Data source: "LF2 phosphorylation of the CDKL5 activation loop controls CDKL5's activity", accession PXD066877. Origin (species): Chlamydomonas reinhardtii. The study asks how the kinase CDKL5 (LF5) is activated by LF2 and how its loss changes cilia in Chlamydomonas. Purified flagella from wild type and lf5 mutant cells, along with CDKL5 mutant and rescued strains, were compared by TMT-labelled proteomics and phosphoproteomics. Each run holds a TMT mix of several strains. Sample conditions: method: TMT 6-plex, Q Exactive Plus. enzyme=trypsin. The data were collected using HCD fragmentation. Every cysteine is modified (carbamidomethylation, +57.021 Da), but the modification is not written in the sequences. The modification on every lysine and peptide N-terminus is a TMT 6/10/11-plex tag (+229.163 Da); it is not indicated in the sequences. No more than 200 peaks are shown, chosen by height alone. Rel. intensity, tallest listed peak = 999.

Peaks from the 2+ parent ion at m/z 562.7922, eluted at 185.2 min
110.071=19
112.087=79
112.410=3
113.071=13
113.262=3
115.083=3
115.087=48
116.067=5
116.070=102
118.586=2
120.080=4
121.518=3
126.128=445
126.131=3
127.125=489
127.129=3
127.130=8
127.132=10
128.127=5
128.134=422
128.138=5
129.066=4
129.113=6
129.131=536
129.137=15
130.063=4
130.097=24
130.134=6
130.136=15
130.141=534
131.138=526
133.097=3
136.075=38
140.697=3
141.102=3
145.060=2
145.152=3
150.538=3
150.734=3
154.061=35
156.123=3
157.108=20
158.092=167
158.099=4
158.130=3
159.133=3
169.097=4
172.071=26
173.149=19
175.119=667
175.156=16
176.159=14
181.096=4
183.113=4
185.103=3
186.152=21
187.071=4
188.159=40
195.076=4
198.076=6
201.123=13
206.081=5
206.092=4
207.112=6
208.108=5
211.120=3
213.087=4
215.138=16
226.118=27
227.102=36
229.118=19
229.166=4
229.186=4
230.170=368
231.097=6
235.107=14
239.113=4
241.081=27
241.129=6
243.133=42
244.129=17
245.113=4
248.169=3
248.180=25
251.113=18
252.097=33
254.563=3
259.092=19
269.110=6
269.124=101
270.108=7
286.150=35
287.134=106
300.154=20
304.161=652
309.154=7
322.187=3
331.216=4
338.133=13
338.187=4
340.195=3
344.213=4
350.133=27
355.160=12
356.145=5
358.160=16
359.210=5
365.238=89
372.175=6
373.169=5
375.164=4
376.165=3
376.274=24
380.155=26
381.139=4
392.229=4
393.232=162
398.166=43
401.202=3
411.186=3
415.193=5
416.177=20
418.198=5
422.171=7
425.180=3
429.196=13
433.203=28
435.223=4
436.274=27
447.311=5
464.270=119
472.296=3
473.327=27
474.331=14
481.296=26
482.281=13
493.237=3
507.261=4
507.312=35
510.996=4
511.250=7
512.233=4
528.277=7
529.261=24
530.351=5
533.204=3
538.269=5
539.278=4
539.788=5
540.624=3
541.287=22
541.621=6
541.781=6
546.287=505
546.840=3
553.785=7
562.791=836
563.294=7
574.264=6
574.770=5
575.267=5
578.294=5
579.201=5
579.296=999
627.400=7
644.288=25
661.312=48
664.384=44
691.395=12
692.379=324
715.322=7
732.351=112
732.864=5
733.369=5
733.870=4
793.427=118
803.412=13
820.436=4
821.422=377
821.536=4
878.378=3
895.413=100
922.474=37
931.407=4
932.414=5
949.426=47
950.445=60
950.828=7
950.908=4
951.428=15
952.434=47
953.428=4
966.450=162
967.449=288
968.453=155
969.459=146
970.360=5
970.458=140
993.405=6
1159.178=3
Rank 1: YADLEER
Probability correct: 99%
Modifications: only the fixed ones
Chemical formula: C46[13C]4H78N11[15N]O17
Calculated monoisotopic mass: 1123.5712 Da
Error: -1.2 ppm
Explained intensity: 78%
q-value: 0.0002
Precursor neutral mass: 1123.570 Da
Residues the ladder does not order: none
Interpreted peaks: b3 (579.296), parent 2+ (562.791), y1 (175.119), y2 (304.161), reporter ion (129.131), reporter ion (130.141), reporter ion (131.138), y4 (546.287), reporter ion (127.125), reporter ion (126.128), reporter ion (128.134), b5 (821.422), cleaved tag (230.170), b4 (692.379), y1-NH3 (158.092), b1 (393.232), b2 (464.270), a5 (793.427), y6 (732.351), y2-NH3 (287.134), a1 (365.238), imm(R-NH3) (112.087), y5 (661.312), a4 (664.384), int(LE) (243.133), imm(Y) (136.075), y2-H2O (286.150), y3 (433.203), int(EE-H2O) (241.081), a2 (436.274), y5-NH3 (644.288), y4-NH3 (529.261), int(ADL) (300.154), y1-H2O (157.108), y3-NH3 (416.177), int(EE) (259.092), int(DL) (229.118), int(LE-CO) (215.138), int(DLE) (358.160), reporter ion (129.137), reporter ion (130.136), int(ADLE) (429.196), int(DL-CO) (201.123), b5-H2O (803.412), reporter ion (127.132), reporter ion (127.130), parent 2+ isotope (563.294), y6-NH3 (715.322), y4-H2O (528.277), parent-H2O 2+ (553.785), imm(R) (129.113), reporter ion (130.134), int(LEE) (372.175), int(EE-CO) (231.097), reporter ion (128.127), y3-H2O (415.193), reporter ion (128.138), int(AD) (187.071), reporter ion (126.131), reporter ion (127.129)